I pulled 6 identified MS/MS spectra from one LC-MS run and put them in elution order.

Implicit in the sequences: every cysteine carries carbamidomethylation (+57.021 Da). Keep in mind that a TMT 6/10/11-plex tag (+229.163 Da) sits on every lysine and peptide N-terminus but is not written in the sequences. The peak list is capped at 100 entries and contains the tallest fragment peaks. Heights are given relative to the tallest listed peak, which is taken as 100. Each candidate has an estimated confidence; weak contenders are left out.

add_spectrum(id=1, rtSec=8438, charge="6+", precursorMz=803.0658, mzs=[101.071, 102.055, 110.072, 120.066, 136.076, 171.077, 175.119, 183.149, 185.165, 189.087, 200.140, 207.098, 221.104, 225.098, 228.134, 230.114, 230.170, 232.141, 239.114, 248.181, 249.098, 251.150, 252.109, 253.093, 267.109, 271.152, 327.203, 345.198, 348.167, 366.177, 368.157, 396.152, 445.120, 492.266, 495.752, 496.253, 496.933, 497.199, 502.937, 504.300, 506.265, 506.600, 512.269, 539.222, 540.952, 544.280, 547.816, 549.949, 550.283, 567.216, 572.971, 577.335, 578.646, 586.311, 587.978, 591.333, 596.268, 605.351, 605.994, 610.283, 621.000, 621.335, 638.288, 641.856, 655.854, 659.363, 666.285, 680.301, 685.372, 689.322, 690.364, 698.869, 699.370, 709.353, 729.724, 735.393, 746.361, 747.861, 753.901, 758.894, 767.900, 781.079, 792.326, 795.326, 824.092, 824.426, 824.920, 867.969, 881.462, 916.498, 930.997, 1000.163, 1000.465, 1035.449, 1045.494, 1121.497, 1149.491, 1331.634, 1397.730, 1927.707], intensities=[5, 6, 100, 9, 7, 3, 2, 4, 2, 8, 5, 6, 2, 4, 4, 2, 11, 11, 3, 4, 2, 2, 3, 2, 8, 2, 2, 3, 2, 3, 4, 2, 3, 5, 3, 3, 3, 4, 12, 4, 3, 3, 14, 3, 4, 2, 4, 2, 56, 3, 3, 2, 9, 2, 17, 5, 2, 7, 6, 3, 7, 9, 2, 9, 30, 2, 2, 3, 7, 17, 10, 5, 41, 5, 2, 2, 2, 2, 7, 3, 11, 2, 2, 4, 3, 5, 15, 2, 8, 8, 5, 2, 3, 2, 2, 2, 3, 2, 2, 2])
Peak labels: [(120.066, "y1"), (207.098, "y2"), (1045.494, "y9"), (504.300, "b4^2"), (547.816, "b5^2"), (591.333, "b6^2"), (655.854, "b7^2"), (1397.730, "b8"), (699.370, "b8^2"), (767.900, "b9^2"), (512.269, "b9^3"), (824.920, "b10^2"), (550.283, "b10^3"), (881.462, "b11^2"), (587.978, "b11^3"), (930.997, "b12^2"), (621.000, "b12^3"), (735.393, "b15^3"), (781.079, "b16^3"), (824.092, "b17^3"), (1000.163, "b22^3"), (102.055, "y1-18"), (189.087, "y2-18"), (596.268, "y10-17^2"), (690.364, "b8-18^2"), (758.894, "b9-18^2"), (200.140, "internal NI-28"), (225.098, "internal SH"), (228.134, "internal NI"), (230.114, "internal TQ"), (239.114, "internal EH-28"), (249.098, "internal EH-18"), (251.150, "internal HL"), (252.109, "internal HN"), (253.093, "internal DH"), (267.109, "internal EH"), (271.152, "internal RN"), (327.203, "internal NIV"), (348.167, "internal HEV-18"), (366.177, "internal HEV"), (368.157, "internal TEH"), (396.152, "internal EHE"), (497.199, "internal TEHE"), (101.071, "immonium Q"), (110.072, "immonium H"), (136.076, "immonium Y"), (230.170, "intact tag"), (621.335, "b12^3+i"), (824.426, "b17^3+i")]
Best hit: YKQESSESHNIVITEHEVAQDDHLTQQYNEDRNPIST [0.90]

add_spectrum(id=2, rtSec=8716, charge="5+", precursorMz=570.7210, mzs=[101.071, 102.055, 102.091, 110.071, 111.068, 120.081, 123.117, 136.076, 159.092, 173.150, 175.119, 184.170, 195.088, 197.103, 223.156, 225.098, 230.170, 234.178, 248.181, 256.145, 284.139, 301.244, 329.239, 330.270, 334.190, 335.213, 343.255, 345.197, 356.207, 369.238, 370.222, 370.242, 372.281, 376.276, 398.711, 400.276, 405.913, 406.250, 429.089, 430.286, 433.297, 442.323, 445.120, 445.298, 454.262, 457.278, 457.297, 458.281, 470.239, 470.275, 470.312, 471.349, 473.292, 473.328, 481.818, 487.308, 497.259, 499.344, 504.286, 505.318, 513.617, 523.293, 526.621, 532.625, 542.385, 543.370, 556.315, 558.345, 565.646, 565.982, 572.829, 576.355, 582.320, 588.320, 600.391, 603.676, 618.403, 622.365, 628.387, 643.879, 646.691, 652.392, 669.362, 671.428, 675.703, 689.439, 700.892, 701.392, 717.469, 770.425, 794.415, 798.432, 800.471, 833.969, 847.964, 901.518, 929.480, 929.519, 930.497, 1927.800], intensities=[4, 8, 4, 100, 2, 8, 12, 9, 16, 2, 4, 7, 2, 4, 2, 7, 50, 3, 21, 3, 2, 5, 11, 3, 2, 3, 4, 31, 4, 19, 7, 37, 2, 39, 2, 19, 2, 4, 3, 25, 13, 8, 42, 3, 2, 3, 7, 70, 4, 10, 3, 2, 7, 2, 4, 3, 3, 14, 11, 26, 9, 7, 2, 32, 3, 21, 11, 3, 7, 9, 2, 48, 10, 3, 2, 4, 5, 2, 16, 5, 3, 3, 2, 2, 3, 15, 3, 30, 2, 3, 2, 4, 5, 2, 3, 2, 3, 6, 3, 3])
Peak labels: [(376.276, "y1"), (505.318, "y2"), (576.355, "y3"), (689.439, "y4"), (329.239, "b1"), (400.276, "b2"), (499.344, "b3"), (628.387, "b4"), (643.879, "b7^2"), (701.392, "b8^2"), (513.617, "b9^3"), (798.432, "b10^2"), (532.625, "b10^3"), (847.964, "b11^2"), (565.646, "b11^3"), (487.308, "y2-18"), (558.345, "y3-18"), (671.428, "y4-18"), (301.244, "a1"), (372.281, "a2"), (471.349, "a3"), (600.391, "a4"), (195.088, "internal HG"), (197.103, "internal SH-28"), (225.098, "internal SH"), (445.298, "internal DK-28"), (473.292, "internal DK"), (588.320, "internal DKD"), (102.055, "immonium E"), (110.071, "immonium H"), (159.092, "immonium W"), (230.170, "intact tag"), (565.982, "b11^3+i")]
Best hit: VAVEWDKDHGVLESHLAEK [0.99]

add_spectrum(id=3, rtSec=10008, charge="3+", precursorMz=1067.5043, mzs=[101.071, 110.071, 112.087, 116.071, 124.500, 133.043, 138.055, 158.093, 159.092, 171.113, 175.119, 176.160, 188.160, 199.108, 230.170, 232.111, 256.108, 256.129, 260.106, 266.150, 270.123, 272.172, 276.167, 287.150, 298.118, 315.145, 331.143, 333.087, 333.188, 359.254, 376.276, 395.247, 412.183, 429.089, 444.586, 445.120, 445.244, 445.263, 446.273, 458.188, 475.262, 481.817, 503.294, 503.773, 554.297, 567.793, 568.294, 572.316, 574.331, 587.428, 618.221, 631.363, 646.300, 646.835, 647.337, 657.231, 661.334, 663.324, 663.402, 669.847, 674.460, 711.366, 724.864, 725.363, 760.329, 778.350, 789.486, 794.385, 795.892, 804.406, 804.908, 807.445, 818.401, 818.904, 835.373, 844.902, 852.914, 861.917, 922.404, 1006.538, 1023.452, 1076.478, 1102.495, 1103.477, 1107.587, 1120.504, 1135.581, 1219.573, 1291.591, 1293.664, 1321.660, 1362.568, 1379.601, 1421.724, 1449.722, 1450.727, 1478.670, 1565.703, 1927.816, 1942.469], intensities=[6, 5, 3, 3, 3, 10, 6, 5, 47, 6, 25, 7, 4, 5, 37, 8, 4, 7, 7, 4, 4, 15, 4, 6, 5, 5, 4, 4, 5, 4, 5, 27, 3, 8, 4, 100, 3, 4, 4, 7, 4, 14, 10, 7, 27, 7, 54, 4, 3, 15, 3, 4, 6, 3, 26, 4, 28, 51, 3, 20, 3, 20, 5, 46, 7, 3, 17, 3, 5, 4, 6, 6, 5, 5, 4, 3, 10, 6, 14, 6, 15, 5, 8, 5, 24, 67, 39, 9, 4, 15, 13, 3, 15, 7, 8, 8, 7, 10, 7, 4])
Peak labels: [(175.119, "y1"), (276.167, "y2"), (333.188, "y3"), (446.273, "y4"), (503.294, "y5"), (663.324, "y6"), (778.350, "y7"), (835.373, "y8"), (922.404, "y9"), (1023.452, "y10"), (1120.504, "y11"), (1219.573, "y12"), (1379.601, "y13"), (1478.670, "y14"), (1565.703, "y15"), (587.428, "b1"), (674.460, "b2"), (789.486, "b3"), (395.247, "b3^2"), (475.262, "b4^2"), (1006.538, "b5"), (503.773, "b5^2"), (1135.581, "b6"), (568.294, "b6^2"), (1321.660, "b7"), (661.334, "b7^2"), (1449.722, "b8"), (725.363, "b8^2"), (818.401, "b9^2"), (861.917, "b10^2"), (158.093, "y1-17"), (646.300, "y6-17"), (1102.495, "y11-18"), (1103.477, "y11-17"), (1362.568, "y13-17"), (852.914, "b10-18^2"), (1107.587, "a6"), (1293.664, "a7"), (1421.724, "a8"), (171.113, "internal GL"), (199.108, "internal PT"), (232.111, "internal VC-28"), (260.106, "internal VC"), (287.150, "internal WQ-28"), (315.145, "internal WQ"), (331.143, "internal CGL"), (333.087, "internal DCG"), (458.188, "internal PTSGD"), (618.221, "internal PTSGDC"), (101.071, "immonium Q"), (112.087, "immonium R-17"), (133.043, "immonium C(cam)"), (159.092, "immonium W"), (230.170, "intact tag"), (818.904, "b9^2+i"), (1450.727, "b8+i")]
Best hit: KSDCGEWQWSVCVPTSGDCGLGTR [0.99]

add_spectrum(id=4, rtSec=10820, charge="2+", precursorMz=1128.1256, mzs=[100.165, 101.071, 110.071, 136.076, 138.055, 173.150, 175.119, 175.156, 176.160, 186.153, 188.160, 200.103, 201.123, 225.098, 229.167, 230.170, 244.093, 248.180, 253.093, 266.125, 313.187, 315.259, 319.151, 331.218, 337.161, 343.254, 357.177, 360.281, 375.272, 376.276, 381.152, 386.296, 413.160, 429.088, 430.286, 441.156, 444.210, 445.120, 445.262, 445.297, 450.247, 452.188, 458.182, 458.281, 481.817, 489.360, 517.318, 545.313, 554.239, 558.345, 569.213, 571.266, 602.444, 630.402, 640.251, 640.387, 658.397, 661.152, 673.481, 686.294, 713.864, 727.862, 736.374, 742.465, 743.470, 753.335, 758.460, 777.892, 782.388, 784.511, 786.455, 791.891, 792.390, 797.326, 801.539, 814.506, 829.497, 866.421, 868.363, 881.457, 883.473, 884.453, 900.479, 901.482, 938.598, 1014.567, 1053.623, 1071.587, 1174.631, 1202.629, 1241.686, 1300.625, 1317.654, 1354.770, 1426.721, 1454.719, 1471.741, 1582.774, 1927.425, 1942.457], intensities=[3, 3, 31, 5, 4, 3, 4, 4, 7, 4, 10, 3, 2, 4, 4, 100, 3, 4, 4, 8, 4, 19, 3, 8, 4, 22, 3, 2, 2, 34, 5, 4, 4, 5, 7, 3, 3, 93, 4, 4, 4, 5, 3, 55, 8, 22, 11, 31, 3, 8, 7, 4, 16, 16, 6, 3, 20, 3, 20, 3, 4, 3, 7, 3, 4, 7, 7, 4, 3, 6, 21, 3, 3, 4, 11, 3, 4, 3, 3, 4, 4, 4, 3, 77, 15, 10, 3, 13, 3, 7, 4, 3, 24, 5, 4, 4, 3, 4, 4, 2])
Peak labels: [(376.276, "y1"), (489.360, "y2"), (602.444, "y3"), (673.481, "y4"), (801.539, "y5"), (938.598, "y6"), (1053.623, "y7"), (1241.686, "y9"), (1354.770, "y10"), (343.254, "b1"), (458.281, "b2"), (545.313, "b3"), (658.397, "b4"), (786.455, "b5"), (901.482, "b6"), (1014.567, "b7"), (1071.587, "b8"), (1202.629, "b9"), (1317.654, "b10"), (1454.719, "b11"), (727.862, "b11^2"), (1582.774, "b12"), (791.891, "b12^2"), (784.511, "y5-17"), (640.387, "b4-18"), (883.473, "b6-18"), (884.453, "b6-17"), (1300.625, "b10-17"), (315.259, "a1"), (430.286, "a2"), (517.318, "a3"), (630.402, "a4"), (758.460, "a5"), (1174.631, "a9"), (1426.721, "a11"), (200.103, "internal QA"), (201.123, "internal SL"), (225.098, "internal DH-28"), (244.093, "internal QD"), (253.093, "internal DH"), (266.125, "internal HQ"), (313.187, "internal QAL"), (337.161, "internal HQA"), (357.177, "internal LQD"), (381.152, "internal DHQ"), (441.156, "internal GMDH"), (444.210, "internal DSLQ"), (450.247, "internal HQAL"), (452.188, "internal DHQA"), (101.071, "immonium Q"), (110.071, "immonium H"), (230.170, "intact tag"), (792.390, "b12^2+i")]
Best hit: LDSLQDIGMDHQALLK [0.99]

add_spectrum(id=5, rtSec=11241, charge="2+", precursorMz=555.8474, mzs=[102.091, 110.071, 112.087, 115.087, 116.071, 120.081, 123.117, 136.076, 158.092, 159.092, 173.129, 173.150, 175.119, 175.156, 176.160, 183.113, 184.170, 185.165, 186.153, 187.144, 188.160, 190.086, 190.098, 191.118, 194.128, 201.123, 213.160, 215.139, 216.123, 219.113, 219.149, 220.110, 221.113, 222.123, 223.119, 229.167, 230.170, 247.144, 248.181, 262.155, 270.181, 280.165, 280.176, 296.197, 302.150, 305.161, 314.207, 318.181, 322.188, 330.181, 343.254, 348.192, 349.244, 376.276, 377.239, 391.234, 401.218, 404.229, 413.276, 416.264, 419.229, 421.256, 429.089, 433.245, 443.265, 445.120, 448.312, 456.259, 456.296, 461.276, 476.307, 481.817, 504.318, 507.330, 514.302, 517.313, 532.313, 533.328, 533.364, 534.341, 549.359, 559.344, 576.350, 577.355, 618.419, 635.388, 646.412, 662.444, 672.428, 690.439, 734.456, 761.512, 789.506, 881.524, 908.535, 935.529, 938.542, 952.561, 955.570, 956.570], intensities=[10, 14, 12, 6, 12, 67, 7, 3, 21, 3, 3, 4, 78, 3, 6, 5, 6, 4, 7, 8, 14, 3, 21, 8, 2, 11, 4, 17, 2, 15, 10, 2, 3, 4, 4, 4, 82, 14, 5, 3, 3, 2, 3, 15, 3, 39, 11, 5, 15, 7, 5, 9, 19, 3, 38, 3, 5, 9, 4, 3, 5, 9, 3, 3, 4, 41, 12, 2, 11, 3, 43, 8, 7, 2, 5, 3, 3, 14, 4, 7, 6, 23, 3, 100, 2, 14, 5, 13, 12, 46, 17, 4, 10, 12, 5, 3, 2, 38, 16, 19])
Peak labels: [(175.119, "y1"), (322.188, "y2"), (421.256, "y3"), (534.341, "y4"), (635.388, "y5"), (734.456, "y6"), (377.239, "b1"), (476.307, "b2"), (577.355, "b3"), (690.439, "b4"), (789.506, "b5"), (158.092, "y1-17"), (305.161, "y2-17"), (404.229, "y3-17"), (517.313, "y4-17"), (559.344, "b3-18"), (672.428, "b4-18"), (349.244, "a1"), (448.312, "a2"), (549.359, "a3"), (662.444, "a4"), (761.512, "a5"), (173.129, "internal VT-28"), (183.113, "internal VT-18"), (185.165, "internal LV-28"), (187.144, "internal TL-28"), (201.123, "internal VT"), (213.160, "internal LV"), (215.139, "internal TL"), (219.149, "internal VF-28"), (247.144, "internal VF"), (296.197, "internal VTL-18"), (314.207, "internal VTL"), (413.276, "internal VTLV"), (461.276, "internal TLVF"), (112.087, "immonium R-17"), (120.081, "immonium F"), (230.170, "intact tag")]
Best hit: FVTLVFR [0.95]

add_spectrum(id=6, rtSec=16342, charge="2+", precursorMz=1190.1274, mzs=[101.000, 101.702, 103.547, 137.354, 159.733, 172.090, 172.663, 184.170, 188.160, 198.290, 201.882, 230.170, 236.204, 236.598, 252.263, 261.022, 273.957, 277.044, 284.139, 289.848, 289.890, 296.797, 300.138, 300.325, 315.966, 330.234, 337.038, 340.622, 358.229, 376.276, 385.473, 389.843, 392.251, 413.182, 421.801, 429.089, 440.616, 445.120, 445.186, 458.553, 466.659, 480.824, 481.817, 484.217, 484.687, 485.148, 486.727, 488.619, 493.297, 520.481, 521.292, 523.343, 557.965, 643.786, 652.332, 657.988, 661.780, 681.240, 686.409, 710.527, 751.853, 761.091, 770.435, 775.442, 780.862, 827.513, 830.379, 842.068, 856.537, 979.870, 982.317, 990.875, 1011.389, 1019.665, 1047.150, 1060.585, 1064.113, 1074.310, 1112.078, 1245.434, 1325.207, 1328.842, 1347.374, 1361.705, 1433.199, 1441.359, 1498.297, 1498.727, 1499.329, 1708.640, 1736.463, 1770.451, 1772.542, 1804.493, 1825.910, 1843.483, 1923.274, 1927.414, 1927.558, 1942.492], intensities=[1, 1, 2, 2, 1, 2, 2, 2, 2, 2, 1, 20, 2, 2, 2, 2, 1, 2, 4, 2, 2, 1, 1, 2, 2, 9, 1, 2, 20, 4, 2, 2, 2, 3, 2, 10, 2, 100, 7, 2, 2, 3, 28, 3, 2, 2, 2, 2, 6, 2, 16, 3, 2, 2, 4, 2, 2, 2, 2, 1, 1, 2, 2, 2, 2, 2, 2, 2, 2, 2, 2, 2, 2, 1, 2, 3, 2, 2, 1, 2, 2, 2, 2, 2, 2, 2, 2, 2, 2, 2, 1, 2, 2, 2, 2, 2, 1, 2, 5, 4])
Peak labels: [(376.276, "y1"), (523.343, "y2"), (686.409, "y3"), (1060.585, "y7"), (358.229, "b1"), (521.292, "b2"), (652.332, "b3"), (330.234, "a1"), (493.297, "a2"), (230.170, "intact tag")]
Best hit: QYMPWEAALSSLSYFK [0.90]

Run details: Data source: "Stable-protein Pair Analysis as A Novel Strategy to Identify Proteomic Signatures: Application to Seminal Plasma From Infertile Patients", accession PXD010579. The material is from Homo sapiens. The study sought seminal plasma proteome signatures of infertile men grouped by semen parameters (normozoospermic, asthenozoospermic, oligozoospermic, azoospermic; 4 each). It used TMT 10-plex quantification in two multiplex pools, each with 8 patient samples plus a pooled internal control, and analysed stable-protein pairs. The single deposited run is one multiplexed pool mixing several patient groups. Cell-free seminal plasma; reduction with TCEP, alkylation with IAA, acetone precipitation, trypsin digestion; TMT 10-plex labelling, C18 clean-up; nano-LC C18 320 min gradient on LTQ-Orbitrap Velos, positive mode, top-50 HCD MS2. The sample: material: seminal plasma. The sample was digested using trypsin. Tandem mass spectra were obtained on LTQ Orbitrap Velos by means of HCD fragmentation.